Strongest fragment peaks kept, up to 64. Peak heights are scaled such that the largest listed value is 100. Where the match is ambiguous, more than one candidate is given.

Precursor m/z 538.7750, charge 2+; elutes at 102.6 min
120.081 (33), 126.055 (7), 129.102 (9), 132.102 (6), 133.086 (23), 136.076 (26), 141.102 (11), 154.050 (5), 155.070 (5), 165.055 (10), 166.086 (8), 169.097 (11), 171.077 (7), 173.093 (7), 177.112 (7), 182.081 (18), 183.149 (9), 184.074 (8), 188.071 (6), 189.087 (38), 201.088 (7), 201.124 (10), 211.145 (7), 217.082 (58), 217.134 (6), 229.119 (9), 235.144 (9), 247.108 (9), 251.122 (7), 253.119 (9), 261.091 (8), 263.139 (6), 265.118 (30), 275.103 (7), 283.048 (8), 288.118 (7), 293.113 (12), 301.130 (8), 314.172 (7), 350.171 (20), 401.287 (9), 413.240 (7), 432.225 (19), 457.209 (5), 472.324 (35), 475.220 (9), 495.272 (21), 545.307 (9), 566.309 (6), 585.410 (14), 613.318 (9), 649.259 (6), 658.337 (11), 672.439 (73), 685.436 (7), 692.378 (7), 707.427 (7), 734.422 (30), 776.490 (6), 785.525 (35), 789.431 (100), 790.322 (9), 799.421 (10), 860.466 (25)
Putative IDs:
1. SEAPFLHYL (99%)
PTMs: none | Calculated mass: 1075.5338 Da | Share of listed intensity explained: 37% | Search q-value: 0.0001 | Source protein: Coronin-1A (CORO1A, P31146) | Taxon: Homo sapiens | Order not fixed by the main ion series: S1-E2, H7-Y8
Fragment ions: imm(F) (120.081); y1 (132.102); imm(Y) (136.076); a2 (189.087); b2 (217.082); b3 (288.118); y3 (432.225); PFLH internal (495.272); y4 (545.307); PFLHY internal (658.337); y5 (692.378); y6 (789.431); y7 (860.466)

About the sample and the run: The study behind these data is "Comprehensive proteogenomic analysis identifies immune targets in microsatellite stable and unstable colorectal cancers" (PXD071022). Origin (species): Homo sapiens. Sample details: material: primary tumor tissue (sigmoid colon); clinical group: colon adenocarcinoma; extract: HLA class I peptides (W6/32 immunoprecipitation). The peptides were not produced by a protease digestion step. The data come from Orbitrap Ascend.